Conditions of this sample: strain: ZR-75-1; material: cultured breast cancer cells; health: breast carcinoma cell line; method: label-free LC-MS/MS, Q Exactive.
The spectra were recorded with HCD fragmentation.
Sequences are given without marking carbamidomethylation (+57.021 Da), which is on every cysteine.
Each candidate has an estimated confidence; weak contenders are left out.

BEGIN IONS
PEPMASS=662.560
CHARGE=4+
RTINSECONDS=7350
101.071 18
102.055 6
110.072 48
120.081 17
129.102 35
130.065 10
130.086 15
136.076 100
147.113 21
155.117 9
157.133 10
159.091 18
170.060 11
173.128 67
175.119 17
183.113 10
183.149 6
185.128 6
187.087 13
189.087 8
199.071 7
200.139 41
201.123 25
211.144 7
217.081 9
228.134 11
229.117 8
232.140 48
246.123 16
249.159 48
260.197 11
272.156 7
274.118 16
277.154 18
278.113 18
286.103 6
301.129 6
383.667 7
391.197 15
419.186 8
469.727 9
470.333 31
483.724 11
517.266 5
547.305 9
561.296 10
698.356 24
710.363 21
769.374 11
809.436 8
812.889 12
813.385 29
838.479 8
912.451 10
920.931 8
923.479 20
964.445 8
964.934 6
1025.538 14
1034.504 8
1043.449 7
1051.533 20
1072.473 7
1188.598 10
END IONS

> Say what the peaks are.
175.119: y_1 +R; 232.140: y_2 +G; 561.296: y_5 +TLD; 698.356: y_6 +H; 813.385: y_7 +D; 912.451: y_8 +V; 1025.538: y_9 +L; 1188.598: y_10 +Y; 769.374: y_13++ +PDH; 812.889: y_14++ +S; 920.931: y_16++ +SE; 964.445: y_17++ +S; 1072.473: y_19++ +DT; 277.154: b_2 +IY; 391.197: b_3 +N; 249.159: a_2; 189.087: internal-TS; 199.071: internal-DT-H2O; 200.139: internal-NI-CO; 201.123: internal-ID-CO; 217.081: internal-DT; 228.134: internal-NI; 229.117: internal-ID; 278.113: internal-YN; 301.129: internal-HY; 102.055: imm E; 110.072: imm H; 136.076: imm Y

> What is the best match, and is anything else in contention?
* IYNIDTSSESPDHYLVDHTLDGR - almost certain